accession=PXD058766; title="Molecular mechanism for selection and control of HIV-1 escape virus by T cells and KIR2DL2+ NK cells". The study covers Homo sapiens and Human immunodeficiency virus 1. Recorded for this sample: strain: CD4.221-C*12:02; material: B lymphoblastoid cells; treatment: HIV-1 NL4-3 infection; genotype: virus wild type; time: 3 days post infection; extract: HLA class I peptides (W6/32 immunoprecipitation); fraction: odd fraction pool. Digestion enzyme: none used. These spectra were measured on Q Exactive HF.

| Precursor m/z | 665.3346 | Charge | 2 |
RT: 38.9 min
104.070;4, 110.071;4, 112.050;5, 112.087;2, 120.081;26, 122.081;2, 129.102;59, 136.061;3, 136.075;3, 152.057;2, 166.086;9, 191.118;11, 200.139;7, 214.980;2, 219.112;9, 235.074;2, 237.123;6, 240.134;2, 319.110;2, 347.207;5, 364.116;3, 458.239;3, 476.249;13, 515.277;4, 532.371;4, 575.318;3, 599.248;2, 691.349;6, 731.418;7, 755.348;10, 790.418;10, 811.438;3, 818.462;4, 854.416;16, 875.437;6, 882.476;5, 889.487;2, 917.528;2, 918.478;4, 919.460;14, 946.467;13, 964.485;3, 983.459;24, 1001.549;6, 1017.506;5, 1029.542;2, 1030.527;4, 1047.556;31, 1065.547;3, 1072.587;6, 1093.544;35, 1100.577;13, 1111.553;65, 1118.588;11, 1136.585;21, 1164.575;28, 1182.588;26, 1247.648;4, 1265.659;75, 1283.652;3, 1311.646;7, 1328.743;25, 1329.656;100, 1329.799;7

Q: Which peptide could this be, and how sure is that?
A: FAKEVRTGGM[+15.9949]AF
Confidence in the match: very high

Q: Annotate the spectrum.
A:
- imm(R-NH3), 112.087
- imm(F), 120.081
- y1, 166.086
- a2, 191.118
- b2, 219.112
- y2, 237.123
- b3, 347.207
- b4-H2O, 458.239
- b4, 476.249
- b5, 575.318
- y6, 599.248
- y7-CH4SO, 691.349
- b6, 731.418
- y7, 755.348
- y8-CH4SO, 790.418
- y8, 854.416
- b8, 889.487
- y9-CH4SO, 919.460
- y9, 983.459
- b10-CH4SO, 1029.542
- y10-CH4SO, 1047.556
- a10, 1065.547
- b10, 1093.544
- b11-CH4SO, 1100.577
- y10, 1111.553
- y11-CH4SO, 1118.588
- a11, 1136.585
- b11, 1164.575
- y11, 1182.588
- precursor, 1329.656

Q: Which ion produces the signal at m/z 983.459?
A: m/z 983.459 is identified as y9, representing the last 9 residues (EVRTGGMAF), charge 1+.

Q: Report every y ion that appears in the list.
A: y1, y2, y6, y7, y8, y9, y10 and y11.

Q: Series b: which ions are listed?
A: b2, b3, b4, b5, b6, b8, b10 and b11.

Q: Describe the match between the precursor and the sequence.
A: Calculated m/z: 665.3346; error: 0.0 ppm.